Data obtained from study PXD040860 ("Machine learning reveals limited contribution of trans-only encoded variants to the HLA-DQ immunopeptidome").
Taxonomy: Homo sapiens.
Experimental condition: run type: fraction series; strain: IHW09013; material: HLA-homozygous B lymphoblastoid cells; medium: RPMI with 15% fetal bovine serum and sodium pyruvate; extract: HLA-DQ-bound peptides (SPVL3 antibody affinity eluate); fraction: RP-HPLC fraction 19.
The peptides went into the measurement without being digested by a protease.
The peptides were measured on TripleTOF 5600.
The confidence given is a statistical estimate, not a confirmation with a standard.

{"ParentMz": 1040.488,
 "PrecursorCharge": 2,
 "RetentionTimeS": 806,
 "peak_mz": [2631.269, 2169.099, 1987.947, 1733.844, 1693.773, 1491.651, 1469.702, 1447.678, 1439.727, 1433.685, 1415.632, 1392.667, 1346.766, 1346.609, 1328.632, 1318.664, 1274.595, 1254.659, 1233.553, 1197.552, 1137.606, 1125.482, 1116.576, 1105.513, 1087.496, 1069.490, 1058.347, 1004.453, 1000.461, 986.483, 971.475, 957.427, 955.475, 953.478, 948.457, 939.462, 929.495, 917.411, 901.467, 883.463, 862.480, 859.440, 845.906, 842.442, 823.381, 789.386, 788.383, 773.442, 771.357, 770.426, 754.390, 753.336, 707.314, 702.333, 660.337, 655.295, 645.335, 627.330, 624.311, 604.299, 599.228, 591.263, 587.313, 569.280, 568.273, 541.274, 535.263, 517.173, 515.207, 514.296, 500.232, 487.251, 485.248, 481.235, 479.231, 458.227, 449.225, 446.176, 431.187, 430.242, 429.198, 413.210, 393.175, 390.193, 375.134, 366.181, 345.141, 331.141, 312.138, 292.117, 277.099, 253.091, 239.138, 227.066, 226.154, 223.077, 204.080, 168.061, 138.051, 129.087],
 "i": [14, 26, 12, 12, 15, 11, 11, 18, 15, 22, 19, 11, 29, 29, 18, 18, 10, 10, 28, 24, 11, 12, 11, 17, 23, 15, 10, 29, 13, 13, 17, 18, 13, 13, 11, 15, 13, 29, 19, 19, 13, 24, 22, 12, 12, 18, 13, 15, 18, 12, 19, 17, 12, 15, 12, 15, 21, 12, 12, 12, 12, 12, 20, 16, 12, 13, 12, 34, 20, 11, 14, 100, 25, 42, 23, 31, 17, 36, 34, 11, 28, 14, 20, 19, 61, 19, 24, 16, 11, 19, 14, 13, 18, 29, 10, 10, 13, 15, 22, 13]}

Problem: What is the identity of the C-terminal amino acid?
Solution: The residue is glutamate (E).

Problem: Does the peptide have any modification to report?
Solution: None to report.

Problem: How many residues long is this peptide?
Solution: It contains 18 residues.

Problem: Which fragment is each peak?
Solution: 227.066 b2-NH3, 277.099 y2, 345.141 internal SQE, 375.134 b3, 390.193 y3, 446.176 b4, 458.227 internal ISQE, 702.333 b6, 771.357 b7-H2O, 789.386 b7, 845.906 b15++, 917.411 b8, 957.427 y8-H2O, 986.483 b9-H2O, 1004.453 b9, 1087.496 b10-H2O, 1105.513 b10, 1233.553 b11, 1274.595 y11-NH3, 1318.664 a12, 1328.632 b12-H2O, 1346.609 b12, 1415.632 b13-H2O, 1433.685 b13

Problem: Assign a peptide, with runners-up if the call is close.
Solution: DQMAQKSQSTQISQELEE (confidence 99%)

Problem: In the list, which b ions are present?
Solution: b3, b4, b6, b7, b8, b9, b10, b11, b12, b13 and b15.